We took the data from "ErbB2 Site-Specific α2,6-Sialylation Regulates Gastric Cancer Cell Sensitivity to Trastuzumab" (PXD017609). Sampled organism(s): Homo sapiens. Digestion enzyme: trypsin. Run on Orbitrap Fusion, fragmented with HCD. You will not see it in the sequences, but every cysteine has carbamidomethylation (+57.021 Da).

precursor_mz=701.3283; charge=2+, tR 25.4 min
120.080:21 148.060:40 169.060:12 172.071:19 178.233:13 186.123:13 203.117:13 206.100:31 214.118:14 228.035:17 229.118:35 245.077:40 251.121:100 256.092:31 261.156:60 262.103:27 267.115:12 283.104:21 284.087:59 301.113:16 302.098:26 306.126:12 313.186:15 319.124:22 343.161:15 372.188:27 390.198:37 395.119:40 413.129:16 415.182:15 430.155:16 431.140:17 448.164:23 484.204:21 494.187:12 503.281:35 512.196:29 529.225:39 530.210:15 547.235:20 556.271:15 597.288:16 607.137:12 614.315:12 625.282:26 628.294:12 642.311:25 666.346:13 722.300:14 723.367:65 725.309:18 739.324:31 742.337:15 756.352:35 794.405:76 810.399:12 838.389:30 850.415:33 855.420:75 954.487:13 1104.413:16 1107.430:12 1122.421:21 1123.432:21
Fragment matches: 148.060 (y1), 262.103 (y2), 319.124 (y3), 448.164 (y4), 547.235 (y5), 415.182 (b4), 529.225 (b5), 642.311 (b6), 756.352 (b7), 855.420 (b8), 954.487 (b9), 245.077 (y2-NH3), 301.113 (y3-H2O), 302.098 (y3-NH3), 430.155 (y4-H2O), 431.140 (y4-NH3), 530.210 (y5-NH3), 628.294 (y6-H2O), 742.337 (y7-H2O), 512.196 (b5-NH3), 625.282 (b6-NH3), 739.324 (b7-NH3), 838.389 (b8-NH3), 614.315 (a6), 313.186 (internal-NVV), 343.161 (internal-DNI)
Candidate peptides: {"LGEDNINVVEGNE": "99%"}
PTMs: none
Calculated monoisotopic mass: 1400.6420 Da
From protein: Serine protease 1 (PRSS1, P00760)
Measured neutral mass: 1400.642 Da
Order not shown by the fragments: L1-D4